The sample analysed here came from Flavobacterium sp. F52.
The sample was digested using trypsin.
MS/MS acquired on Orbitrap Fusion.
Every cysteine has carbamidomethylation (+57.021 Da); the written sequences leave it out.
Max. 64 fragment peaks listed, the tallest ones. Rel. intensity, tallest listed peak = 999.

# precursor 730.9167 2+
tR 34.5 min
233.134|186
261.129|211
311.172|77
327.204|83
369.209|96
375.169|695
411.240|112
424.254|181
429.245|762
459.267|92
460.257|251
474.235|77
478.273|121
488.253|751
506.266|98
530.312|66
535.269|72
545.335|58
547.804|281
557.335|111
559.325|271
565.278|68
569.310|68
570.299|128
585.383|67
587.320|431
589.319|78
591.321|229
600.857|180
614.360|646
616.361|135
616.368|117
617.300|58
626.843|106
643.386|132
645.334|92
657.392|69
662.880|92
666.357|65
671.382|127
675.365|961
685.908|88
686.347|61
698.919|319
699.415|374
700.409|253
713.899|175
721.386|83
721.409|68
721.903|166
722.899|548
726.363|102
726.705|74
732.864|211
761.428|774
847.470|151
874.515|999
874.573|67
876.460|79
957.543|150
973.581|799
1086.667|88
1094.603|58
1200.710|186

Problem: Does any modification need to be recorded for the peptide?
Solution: Yes. To report: oxidation on M1.

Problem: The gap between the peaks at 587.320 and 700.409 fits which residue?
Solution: The step is 113.089; leucine or isoleucine (L/I) has residue mass 113.084 and matches it.

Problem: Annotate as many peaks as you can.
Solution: 874.515 [y9] | 973.581 [y10] | 761.428 [y8] | 429.245 [y5] | 488.253 [b4] | 375.169 [b3] | 614.360 [y7] | 587.320 [b5] | 699.415 [p-CH4SO 2+ isotope] | 698.919 [p-CH4SO 2+] | 559.325 [a5] | 700.409 [b6] | 460.257 [a4] | 261.129 [b2] | 233.134 [a2] | 1200.710 [y12] | 424.254 [b4-CH4SO] | 600.857 [y12 2+] | 721.903 [p-H2O 2+] | 847.470 [b7] | 570.299 [b5-NH3] | 557.335 [y6] | 1086.667 [y11] | 327.204 [int. NIV] | 311.172 [b3-CH4SO] | 657.392 [y13 2+] | 569.310 [b5-H2O]

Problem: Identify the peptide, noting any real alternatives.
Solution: M[Oxidation]INIVLFGKPGAGK, probability 0.99

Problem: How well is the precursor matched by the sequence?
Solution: The calculated m/z equals 730.9183; accordingly, the error equals -2.2 ppm.

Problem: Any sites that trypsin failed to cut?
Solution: Missed cleavages: none.